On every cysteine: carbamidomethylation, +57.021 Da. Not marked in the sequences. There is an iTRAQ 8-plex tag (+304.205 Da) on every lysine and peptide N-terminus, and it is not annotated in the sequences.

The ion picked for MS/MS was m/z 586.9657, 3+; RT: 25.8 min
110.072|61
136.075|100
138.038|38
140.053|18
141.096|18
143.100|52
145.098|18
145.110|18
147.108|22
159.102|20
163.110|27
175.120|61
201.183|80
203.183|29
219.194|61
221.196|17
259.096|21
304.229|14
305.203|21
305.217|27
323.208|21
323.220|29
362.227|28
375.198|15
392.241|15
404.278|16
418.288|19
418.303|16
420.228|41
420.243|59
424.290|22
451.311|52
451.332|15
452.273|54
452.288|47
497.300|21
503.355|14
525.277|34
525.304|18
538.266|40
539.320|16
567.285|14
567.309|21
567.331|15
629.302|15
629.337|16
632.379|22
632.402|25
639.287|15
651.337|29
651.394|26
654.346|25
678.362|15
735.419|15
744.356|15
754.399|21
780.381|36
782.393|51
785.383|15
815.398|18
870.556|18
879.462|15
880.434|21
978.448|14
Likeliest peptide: FPEN(deam)SVELYAER
Posterior probability: 85%
Close rivals: FPENSVELYAER via the M+1 peak (prob. 10%)
Formula: C72[13C]7H119N18[15N]O26
Precursor mass error: -1.5 ppm
Backbone bonds with an ion: 7 of 11
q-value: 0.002
Order taken from the database: P2-S5, A10-E11
Labelled peaks (first sequence):
110.072|61 none
136.075|100 immonium Y
138.038|38 none
140.053|18 none
141.096|18 none
143.100|52 none
145.098|18 none
145.110|18 none
147.108|22 none
159.102|20 none
163.110|27 none
175.120|61 y1
201.183|80 none
203.183|29 none
219.194|61 none
221.196|17 none
259.096|21 none
304.229|14 none
305.203|21 none
305.217|27 none
323.208|21 none
323.220|29 none
362.227|28 none
375.198|15 y3
392.241|15 none
404.278|16 none
418.288|19 none
418.303|16 none
420.228|41 none
420.243|59 none
424.290|22 a1
451.311|52 none
451.332|15 none
452.273|54 none
452.288|47 b1
497.300|21 none
503.355|14 none
525.277|34 none
525.304|18 none
538.266|40 y4
539.320|16 none
567.285|14 none
567.309|21 none
567.331|15 none
629.302|15 none
629.337|16 none
632.379|22 none
632.402|25 none
639.287|15 none
651.337|29 y5
651.394|26 none
654.346|25 none
678.362|15 none
735.419|15 none
744.356|15 none
754.399|21 none
780.381|36 y6
782.393|51 none
785.383|15 none
815.398|18 none
870.556|18 none
879.462|15 y7
880.434|21 b5
978.448|14 none

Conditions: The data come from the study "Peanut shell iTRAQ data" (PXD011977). Sampled organism(s): Arachis hypogaea. The sample: run type: fraction series; material: shell; extract: high-pH reversed-phase peptide fraction; itraq channels: mixed treatment conditions. Digested with trypsin. The instrument used was TripleTOF 5600.